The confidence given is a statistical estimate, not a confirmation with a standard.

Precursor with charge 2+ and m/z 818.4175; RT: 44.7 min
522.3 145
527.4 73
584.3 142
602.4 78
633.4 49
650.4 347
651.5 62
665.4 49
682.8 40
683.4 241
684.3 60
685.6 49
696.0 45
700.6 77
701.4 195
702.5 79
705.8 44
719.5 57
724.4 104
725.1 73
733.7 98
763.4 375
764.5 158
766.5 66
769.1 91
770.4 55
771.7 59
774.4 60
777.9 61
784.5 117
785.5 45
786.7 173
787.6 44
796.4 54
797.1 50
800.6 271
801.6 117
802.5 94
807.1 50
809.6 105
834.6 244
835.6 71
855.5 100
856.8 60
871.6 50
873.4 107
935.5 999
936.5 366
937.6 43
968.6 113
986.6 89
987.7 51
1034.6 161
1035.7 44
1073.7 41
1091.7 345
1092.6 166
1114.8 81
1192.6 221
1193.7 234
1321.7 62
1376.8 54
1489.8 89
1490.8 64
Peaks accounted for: y4 (522.3) | y5 +Q (650.4) | y6 +L (763.4) | y7 +A (834.6) | y8 +T (935.5) | y12 (1321.7) | y14++ +GS (733.7) | y15++ +A (769.1) | b8 (701.4) | b10 +TA (873.4) | b11 +L (986.6) | b14 +QM(+15.99)D (1376.8) | b15 +I (1489.8) | y5-NH3 (633.4) | y14-H2O++ (724.4) | b8-H2O (683.4) | b9-H2O (784.5) | b10-H2O (855.5) | b11-H2O (968.6) | a9 (774.4) | parent-H2O++ (809.6) | y5 isotope (651.5) | b8-H2O isotope (684.3) | b8 isotope (702.5) | y6 isotope (764.5) | b9-H2O isotope (785.5) | y7 isotope (835.6) | y8 isotope (936.5) | b11 isotope (987.7) | b15 isotope (1490.8)
Assignment: VAGSDTGITALQM(+15.99)DIK
How sure: confident
Mods: oxidation on M13
Precursor error: +1.2 ppm
Cleavages seen: 10 of 15
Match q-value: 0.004
Order not shown by the fragments: G3-S4, D5-I8, M13-D14

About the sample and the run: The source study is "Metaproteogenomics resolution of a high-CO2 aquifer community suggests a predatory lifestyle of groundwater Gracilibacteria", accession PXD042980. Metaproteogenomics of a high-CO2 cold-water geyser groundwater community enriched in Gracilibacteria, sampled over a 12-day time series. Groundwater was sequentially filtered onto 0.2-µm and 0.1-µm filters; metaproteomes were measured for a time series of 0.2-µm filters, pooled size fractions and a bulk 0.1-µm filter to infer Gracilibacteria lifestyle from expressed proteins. Experimental condition: organism: groundwater microbial community; material: filtered groundwater biomass; setting: high-CO2 cold-water geyser groundwater; extract: SDS protein extract, in-gel tryptic digest. The proteins underwent trypsin digestion. Peptides were fragmented with CID and the spectra were recorded on LTQ Orbitrap Elite. Fragment m/z values are accurate only to about 0.5.